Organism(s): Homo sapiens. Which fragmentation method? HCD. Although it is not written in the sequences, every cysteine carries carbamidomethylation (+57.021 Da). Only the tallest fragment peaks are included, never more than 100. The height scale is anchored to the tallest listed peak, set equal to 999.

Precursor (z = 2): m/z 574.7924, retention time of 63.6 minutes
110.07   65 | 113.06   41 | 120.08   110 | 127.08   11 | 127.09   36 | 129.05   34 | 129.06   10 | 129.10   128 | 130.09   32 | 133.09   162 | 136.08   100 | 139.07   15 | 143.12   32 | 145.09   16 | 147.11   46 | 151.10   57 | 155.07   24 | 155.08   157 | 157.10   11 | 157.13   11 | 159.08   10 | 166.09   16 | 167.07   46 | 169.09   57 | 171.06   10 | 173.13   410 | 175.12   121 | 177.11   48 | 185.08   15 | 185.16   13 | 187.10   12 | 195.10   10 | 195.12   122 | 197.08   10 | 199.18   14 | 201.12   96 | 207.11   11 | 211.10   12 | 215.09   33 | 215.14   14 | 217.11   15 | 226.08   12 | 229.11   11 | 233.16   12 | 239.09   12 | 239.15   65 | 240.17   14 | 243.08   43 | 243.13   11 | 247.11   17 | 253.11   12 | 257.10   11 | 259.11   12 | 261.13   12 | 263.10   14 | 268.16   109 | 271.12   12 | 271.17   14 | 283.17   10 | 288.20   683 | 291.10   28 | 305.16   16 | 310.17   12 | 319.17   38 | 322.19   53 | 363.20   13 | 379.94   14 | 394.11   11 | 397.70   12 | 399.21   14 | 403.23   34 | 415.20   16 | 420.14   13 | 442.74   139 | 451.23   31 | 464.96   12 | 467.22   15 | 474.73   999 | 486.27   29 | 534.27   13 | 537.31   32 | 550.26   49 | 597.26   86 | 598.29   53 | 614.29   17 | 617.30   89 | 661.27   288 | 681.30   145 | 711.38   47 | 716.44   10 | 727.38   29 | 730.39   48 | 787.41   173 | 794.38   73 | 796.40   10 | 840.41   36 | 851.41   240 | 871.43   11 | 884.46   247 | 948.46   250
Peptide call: SLPGLM(ox)MDLR (65%); or SLPGLMM(ox)DLR (35%)
Taxon: Homo sapiens
Observed mass: 1147.570 Da
Ion assignments, assuming the first:
474.73  y8^2
288.20  y2
173.13  a2
661.27  internal PGLM(ox)MD
948.46  y8
884.46  y8-64
851.41  y7
787.41  y7-64
155.08  internal PG
681.30  y5
442.74  y8-64^2
175.12  y1
268.16  internal LPG
201.12  b2
617.30  y5-64
794.38  y6
730.39  y6-64
127.09  internal PG-28
403.23  y3
415.20  internal PGLM(ox)
271.17  y2-17
534.27  y4
397.70  y6^2
394.11  internal M(ox)MD